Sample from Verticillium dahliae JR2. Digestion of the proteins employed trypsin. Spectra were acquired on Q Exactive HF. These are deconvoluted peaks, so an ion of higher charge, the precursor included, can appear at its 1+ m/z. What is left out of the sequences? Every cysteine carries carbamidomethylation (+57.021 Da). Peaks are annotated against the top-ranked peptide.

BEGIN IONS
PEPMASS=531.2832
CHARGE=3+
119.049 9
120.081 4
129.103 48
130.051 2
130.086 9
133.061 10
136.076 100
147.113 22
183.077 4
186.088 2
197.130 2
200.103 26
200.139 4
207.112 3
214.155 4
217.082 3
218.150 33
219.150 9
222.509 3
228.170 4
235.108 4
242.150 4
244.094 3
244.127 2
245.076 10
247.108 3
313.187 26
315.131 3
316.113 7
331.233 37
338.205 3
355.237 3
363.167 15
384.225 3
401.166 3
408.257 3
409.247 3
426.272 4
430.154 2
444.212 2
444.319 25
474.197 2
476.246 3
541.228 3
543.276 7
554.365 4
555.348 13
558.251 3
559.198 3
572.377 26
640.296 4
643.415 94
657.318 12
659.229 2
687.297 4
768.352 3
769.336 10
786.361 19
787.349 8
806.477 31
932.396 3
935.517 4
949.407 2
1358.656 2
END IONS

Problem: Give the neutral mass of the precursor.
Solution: It comes to 1590.828 Da, via (m/z − 1.00728) × 3.

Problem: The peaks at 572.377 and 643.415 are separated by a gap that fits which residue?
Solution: Observed difference: 71.038. Matching residue: alanine (A). Residue mass: 71.037.

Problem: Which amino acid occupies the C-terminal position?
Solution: Lysine [K].

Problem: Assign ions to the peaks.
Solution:
- y1-H2O+, 129.103
- y1-NH3+, 130.086
- imm. Y, 136.076
- y1+, 147.113
- int. AN, 186.088
- int. AQ, 200.103
- y2-H2O+, 200.139
- int. YA-CO, 207.112
- int. QI-CO, 214.155
- int. DE-CO, 217.082
- y2+, 218.150
- b2+, 228.170
- int. YA, 235.108
- int. QI, 242.150
- int. NE, 244.094
- int. KD, 244.127
- int. DE, 245.076
- int. AQI, 313.187
- int. EAN, 315.131
- int. DEA, 316.113
- y3+, 331.233
- int. YAQ, 363.167
- int. AQIL, 426.272
- int. DEAN, 430.154
- y4+, 444.319
- int. YAQI, 476.246
- b5+, 543.276
- y5-NH3+, 555.348
- y5+, 572.377
- b6-NH3+, 640.296
- y6+, 643.415
- b6+, 657.318
- b7-H2O+, 768.352
- b7-NH3+, 769.336
- b7+, 786.361
- y7+, 806.477
- b8-NH3+, 932.396
- y8+, 935.517

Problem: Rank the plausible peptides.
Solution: VKDEANEYAQILAK, almost certain

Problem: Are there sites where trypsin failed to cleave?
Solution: 1 missed: after K2.

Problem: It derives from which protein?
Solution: 40S ribosomal protein S6 (BJF96_g298, A0A366NXJ3), residues 204 to 217.